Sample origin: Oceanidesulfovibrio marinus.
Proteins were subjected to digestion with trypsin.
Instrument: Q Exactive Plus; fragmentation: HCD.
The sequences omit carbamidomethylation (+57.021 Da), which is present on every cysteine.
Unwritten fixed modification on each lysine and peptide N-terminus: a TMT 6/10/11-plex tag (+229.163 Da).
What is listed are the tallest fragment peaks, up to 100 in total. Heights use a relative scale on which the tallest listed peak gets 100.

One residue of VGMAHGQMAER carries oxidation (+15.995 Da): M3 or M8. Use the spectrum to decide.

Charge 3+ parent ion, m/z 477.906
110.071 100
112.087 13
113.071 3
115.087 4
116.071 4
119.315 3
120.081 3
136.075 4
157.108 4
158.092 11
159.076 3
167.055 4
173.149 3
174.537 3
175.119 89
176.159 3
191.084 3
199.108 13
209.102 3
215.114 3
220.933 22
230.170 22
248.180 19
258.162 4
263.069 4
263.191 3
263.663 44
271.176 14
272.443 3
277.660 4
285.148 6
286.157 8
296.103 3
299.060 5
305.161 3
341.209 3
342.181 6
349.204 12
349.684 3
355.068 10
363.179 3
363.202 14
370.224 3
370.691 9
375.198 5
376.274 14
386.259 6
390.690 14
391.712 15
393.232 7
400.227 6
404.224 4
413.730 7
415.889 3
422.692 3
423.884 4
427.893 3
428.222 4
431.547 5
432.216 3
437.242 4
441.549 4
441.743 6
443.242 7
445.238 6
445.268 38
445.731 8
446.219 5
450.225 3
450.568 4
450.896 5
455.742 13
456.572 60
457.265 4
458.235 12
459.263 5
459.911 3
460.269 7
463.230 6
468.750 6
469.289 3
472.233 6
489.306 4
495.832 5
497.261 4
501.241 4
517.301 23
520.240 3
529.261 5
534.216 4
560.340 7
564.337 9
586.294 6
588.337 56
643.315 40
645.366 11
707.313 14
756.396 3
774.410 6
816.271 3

The residue carrying it is M8: VGMAHGQM(ox)AER. Judged by b6^2+ at 391.712, b3 at 517.301 and b4 at 588.337, the fit is to M8 and not to M3.

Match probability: 99%
Peak labels: 110.071: imm. H; 175.119: y1; 456.572: p-64^3+; 588.337: b4; 643.315: y6-64; 517.301: b3; 230.170: intact tag; 391.712: b6^2+; 390.690: y7-64^2+; 363.202: b5^2+; 707.313: y6; 112.087: imm. R-17; 455.742: b7^2+; 458.235: y4-64; 158.092: y1-17; 560.340: a4; 386.259: b2; 472.233: p-17^3+; 586.294: y5-64; 375.198: y3; 529.261: b8^2+; 489.306: a3; 157.108: y1-18; 422.692: y7^2+